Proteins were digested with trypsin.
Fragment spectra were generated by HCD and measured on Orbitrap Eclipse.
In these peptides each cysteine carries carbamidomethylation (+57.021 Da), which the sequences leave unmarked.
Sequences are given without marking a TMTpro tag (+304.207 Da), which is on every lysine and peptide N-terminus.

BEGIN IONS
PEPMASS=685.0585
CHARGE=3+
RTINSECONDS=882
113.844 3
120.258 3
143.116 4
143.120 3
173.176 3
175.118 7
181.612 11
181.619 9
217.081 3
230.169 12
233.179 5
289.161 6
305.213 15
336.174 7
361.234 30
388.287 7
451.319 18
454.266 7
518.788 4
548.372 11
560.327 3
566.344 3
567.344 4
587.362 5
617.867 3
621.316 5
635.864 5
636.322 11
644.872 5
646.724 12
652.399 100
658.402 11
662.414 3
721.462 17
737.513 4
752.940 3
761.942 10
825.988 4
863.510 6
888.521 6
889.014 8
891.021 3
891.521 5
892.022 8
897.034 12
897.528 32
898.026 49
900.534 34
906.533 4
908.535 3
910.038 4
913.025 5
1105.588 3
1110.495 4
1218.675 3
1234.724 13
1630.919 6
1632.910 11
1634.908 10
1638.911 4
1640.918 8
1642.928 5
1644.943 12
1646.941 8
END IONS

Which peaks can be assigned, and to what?
305.213 = tag ion, 361.234 = y3(2+), 451.319 = y1, 454.266 = y5(2+), 518.788 = y6(2+), 617.867 = b6-H3PO4(2+), 652.399 = prec-H3PO4(3+), 721.462 = y3, 737.513 = b1, 752.940 = b8-H3PO4(2+), 1105.588 = y7-H3PO4, 1218.675 = y8-H3PO4, 1234.724 = b6-H3PO4

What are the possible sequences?
KLS[Phospho]EADNRK
Match confidence: 99%
Alternatives: none found

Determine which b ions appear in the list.
b1.